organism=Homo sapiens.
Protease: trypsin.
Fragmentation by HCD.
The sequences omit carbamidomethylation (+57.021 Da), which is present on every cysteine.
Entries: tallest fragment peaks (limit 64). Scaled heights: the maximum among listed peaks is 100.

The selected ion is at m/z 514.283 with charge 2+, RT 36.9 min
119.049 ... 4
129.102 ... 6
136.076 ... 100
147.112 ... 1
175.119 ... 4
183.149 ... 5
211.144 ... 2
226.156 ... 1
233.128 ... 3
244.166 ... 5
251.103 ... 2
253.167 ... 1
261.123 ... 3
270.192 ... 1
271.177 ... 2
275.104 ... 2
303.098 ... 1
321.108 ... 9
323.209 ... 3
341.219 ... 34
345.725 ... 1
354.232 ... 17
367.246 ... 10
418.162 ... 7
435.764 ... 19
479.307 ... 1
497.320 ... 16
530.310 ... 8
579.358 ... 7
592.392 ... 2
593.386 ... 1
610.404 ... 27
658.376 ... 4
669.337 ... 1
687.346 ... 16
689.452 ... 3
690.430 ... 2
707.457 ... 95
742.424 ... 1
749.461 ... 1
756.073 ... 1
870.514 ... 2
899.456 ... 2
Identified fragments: y(1)+ = 147.112; y(2)+ = 244.166; y(3)+ = 341.219; y(4)+ = 497.320; y(5)+ = 610.404; y(6)+ = 707.457; y(6)++ = 354.232; y(7)+ = 870.514; y(7)++ = 435.764; b(2)+ = 321.108; b(3)+ = 418.162; b(5)+ = 687.346; y(1)-H2O+ = 129.102; y(2)-H2O+ = 226.156; y(3)-H2O+ = 323.209; y(4)-H2O+ = 479.307; y(6)-NH3+ = 690.430; b(2)-H2O+ = 303.098; b(5)-H2O+ = 669.337; internal PL-CO = 183.149; internal PL = 211.144; internal YP-CO = 233.128; internal YP = 261.123; internal LR = 270.192; internal PLR = 367.246; internal YPLR = 530.310; Imm-Y = 136.076
Best candidate: [+42.0106]-DYPLRPPK [99%]
Bond coverage: 7 of 7; Protein match: Ubiquitin-conjugating enzyme E2 G1 (UBE2G1, P62253); Taxon: Homo sapiens